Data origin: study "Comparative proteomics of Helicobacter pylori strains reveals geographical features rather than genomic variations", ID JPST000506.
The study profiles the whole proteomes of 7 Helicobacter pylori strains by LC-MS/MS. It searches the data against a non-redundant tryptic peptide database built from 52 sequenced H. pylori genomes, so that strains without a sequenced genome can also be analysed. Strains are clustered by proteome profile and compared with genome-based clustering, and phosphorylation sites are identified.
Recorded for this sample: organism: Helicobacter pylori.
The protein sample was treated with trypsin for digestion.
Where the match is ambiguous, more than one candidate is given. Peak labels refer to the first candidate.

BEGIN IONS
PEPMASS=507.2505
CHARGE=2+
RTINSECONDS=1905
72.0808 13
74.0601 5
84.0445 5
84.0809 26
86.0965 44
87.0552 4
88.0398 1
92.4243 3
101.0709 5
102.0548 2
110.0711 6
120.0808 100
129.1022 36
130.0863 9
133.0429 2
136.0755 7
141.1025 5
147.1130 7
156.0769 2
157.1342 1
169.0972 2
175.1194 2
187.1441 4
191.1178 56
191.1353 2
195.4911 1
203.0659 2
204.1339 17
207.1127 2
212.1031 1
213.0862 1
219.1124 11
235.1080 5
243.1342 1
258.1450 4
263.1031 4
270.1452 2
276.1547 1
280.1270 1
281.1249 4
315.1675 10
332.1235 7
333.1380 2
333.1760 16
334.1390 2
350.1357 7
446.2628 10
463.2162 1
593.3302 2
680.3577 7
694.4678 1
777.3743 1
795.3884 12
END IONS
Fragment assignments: y1 = 147.1130 | y2 = 333.1760 | y3 = 446.2628 | y4 = 593.3302 | y5 = 680.3577 | y6 = 795.3884 | b2 = 219.1124 | b3 = 334.1390 | y1-H2O = 129.1022 | y1-NH3 = 130.0863 | y2-H2O = 315.1675 | y6-H2O = 777.3743 | y7-NH3^2 = 463.2162 | a2 = 191.1178 | DS internal = 203.0659 | SF-CO internal = 207.1127 | SF internal = 235.1080 | FD internal = 263.1031 | FDS-H2O internal = 332.1235 | FDS internal = 350.1357 | immonium K-NH3 = 84.0809 | immonium L/I = 86.0965 | immonium D = 88.0398 | immonium F = 120.0808
Candidate: AFDSFIE(cam)K
Conf.: moderate
Observed mass: 1012.486 Da